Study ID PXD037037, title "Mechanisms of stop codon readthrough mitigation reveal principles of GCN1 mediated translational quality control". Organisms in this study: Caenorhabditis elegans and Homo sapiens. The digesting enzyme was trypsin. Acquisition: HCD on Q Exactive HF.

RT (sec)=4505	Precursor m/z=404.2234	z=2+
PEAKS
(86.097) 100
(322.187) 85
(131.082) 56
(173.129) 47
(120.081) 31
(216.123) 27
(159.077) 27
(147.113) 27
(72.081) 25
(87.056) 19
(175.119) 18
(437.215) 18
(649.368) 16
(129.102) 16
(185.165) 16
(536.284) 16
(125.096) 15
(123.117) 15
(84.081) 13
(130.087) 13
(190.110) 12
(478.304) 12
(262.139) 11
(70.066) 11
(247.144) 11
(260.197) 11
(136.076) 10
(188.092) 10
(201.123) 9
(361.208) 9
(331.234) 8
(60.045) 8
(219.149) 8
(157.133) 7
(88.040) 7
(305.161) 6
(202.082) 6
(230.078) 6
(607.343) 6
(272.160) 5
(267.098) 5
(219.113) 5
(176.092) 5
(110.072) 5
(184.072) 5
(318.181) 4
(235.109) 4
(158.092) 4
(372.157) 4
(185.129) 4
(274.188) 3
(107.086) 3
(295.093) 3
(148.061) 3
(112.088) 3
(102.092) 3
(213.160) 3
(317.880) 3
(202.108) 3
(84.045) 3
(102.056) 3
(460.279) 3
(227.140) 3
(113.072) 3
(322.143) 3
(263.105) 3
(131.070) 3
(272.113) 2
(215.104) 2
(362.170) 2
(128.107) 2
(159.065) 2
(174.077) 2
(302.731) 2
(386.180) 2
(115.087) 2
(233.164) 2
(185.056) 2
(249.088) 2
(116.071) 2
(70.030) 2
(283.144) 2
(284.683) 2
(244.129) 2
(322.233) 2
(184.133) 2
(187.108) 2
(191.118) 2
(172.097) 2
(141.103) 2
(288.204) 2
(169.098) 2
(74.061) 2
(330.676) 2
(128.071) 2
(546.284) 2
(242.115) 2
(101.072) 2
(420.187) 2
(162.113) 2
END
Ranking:
1. SALVDFR | confident, 98%
Molecular formula: C36H58N10O11
Theoretical neutral mass: 806.4287 Da
Intensity explained: 50%
Backbone bonds with an ion: 5 of 6
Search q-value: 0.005
Protein match: Transcriptional activator plp-1 (plp-1, Q94230)
Residues: 208-214
Species: Caenorhabditis elegans
Precursor neutral mass: 806.432 Da
Peptide ends: one end was not made by the enzyme
Marked peaks: 60.05 a1 | 72.08 imm. V | 86.10 imm. L/I | 88.04 imm. D | 112.09 imm. R-NH3 | 120.08 imm. F | 131.08 a2 | 157.13 internal AL-CO | 158.09 y1-NH3 | 159.08 b2 | 175.12 y1 | 185.13 internal AL | 185.17 internal LV-CO | 187.11 internal VD-CO | 213.16 internal LV | 215.10 internal VD | 235.11 internal DF-CO | 263.11 internal DF | 272.16 b3 | 305.16 y2-NH3 | 322.19 y2 | 362.17 internal VDF | 420.19 y3-NH3 | 437.22 y3 | 536.28 y4 | 649.37 y5